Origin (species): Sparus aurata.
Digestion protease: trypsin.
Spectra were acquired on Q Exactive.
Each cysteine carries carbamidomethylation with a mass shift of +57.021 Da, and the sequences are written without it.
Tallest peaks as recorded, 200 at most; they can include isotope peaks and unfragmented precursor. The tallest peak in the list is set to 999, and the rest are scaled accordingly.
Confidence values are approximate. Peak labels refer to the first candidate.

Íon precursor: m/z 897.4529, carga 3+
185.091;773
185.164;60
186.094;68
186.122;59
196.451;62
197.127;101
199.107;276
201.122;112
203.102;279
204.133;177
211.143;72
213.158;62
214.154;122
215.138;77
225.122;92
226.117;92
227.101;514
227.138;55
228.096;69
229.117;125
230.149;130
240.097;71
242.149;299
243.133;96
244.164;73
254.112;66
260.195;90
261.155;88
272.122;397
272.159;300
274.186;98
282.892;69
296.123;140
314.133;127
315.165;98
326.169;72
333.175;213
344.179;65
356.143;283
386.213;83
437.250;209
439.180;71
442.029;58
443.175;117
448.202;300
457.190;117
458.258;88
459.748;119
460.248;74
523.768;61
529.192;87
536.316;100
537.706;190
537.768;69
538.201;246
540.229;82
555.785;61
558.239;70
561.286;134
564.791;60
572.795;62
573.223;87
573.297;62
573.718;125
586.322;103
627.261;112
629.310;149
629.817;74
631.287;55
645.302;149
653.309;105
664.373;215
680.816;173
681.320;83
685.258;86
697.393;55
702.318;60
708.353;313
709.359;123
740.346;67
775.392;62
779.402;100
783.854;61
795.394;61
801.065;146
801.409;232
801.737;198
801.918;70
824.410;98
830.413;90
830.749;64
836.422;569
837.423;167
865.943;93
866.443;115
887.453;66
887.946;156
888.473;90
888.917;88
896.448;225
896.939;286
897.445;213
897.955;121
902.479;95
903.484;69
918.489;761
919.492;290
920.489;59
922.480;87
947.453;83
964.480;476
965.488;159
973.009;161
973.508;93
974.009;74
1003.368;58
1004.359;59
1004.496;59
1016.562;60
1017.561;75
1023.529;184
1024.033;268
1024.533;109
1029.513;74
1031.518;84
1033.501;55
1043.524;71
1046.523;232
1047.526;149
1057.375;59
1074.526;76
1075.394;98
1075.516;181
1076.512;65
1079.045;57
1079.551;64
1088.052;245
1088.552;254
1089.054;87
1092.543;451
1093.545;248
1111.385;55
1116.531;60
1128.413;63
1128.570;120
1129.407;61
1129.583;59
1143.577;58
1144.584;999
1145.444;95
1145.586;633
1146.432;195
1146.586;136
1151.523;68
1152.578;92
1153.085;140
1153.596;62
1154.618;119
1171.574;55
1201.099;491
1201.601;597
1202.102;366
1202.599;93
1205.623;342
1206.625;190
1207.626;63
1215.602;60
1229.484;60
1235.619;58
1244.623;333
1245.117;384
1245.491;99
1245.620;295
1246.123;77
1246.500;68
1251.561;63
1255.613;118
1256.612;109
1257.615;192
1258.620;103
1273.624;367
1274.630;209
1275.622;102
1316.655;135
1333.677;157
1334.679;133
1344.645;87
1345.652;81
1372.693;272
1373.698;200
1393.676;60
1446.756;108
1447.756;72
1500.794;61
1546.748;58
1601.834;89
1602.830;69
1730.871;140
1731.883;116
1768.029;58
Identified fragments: 204.133 is y2, 333.175 is y3, 448.202 is y4, 561.286 is y5, 708.353 is y6, 918.489 is y8, 459.748 is y8^2+, 1144.584 is y10, 572.795 is y10^2+, 1273.624 is y11, 1372.693 is y12, 1500.794 is y13, 1601.834 is y14, 1730.871 is y15, 865.943 is y15^2+, 922.480 is y16^2+, 973.009 is y17^2+, 1023.529 is y18^2+, 1088.052 is y19^2+, 1152.578 is y20^2+, 1201.099 is y21^2+, 801.065 is y21^3+, 1244.623 is y22^2+, 203.102 is b2, 1546.748 is b14, 186.122 is y2-H2O, 315.165 is y3-H2O, 1029.513 is y9-H2O, 1255.613 is y11-H2O, 1079.045 is y19-H2O^2+, 1143.577 is y20-H2O^2+, 1235.619 is y22-H2O^2+, 185.091 is b2-H2O, 272.122 is b3-H2O, 627.261 is b6-H2O, 897.445 is parent^3+, 197.127 is int(TI-H2O), 199.107 is int(PE-CO), 201.122 is int(VE-CO), 211.143 is int(PI), 215.138 is int(TI), 225.122 is int(IE-H2O), 227.101 is int(PE), 229.117 is int(VE), 230.149 is int(TK), 243.133 is int(IE), 296.123 is int(SPE-H2O), 314.133 is int(SPE), 326.169 is int(VEP), 344.179 is int(TIE), 356.143 is int(PEE), 443.175 is int(SPEE), 457.190 is int(PEET), 458.258 is int(ETKV), 558.239 is int(PEETT), 586.322 is int(PIFID), 697.393 is int(PEPIFI), 186.094 is b2-H2O isotope, 460.248 is y8^2+ isotope, 573.297 is y10^2+ isotope, 709.359 is y6 isotope, 866.443 is y15^2+ isotope, 919.492 is y8 isotope, 920.489 is y8 2nd isotope, 973.508 is y17^2+ isotope, 974.009 is y17^2+ 2nd isotope, 1024.033 is y18^2+ isotope, 1024.533 is y18^2+ 2nd isotope, 1079.551 is y19-H2O^2+ isotope, 1088.552 is y19^2+ isotope, 1089.054 is y19^2+ 2nd isotope, 1145.586 is y10 isotope, 1146.586 is y10 2nd isotope, 1153.085 is y20^2+ isotope, 1153.596 is y20^2+ 2nd isotope, 1201.601 is y21^2+ isotope, 1202.102 is y21^2+ 2nd isotope, 1202.599 is y21^2+ 3rd isotope, 1245.117 is y22^2+ isotope, 1245.620 is y22^2+ 2nd isotope, 1246.123 is y22^2+ 3rd isotope, 1256.612 is y11-H2O isotope, 1274.630 is y11 isotope, 1373.698 is y12 isotope, 1602.830 is y14 isotope, 1731.883 is y15 isotope
Proposed peptide: TTSPEETTIETKVEPEPIFIDEGK, highly likely, 90%
PTMs: none | Chemical formula: C118H188N26O45 | Calculated mass: 2689.3222 Da | Mass error: +5.5 ppm | Bonds covered: 19 of 23 | Protein: Signal transducing adaptor molecule (SH3 domain and ITAM motif) 2 (STAM2, A0A671X2I0) | Protein positions: 281-304
Likely interfering peptide: TGSDNADNGGNAAVLQLQQGDQVYVR/3 at m/z 897.43, with 274.186 is y2, 437.250 is y3, 536.316 is y4, 664.373 is y5, 779.402 is y6, 836.422 is y7, 964.480 is y8, 1003.368 is b11, 1092.543 is y9, 1145.444 is b13, 1205.623 is y10, 1333.677 is y11, 1446.756 is y12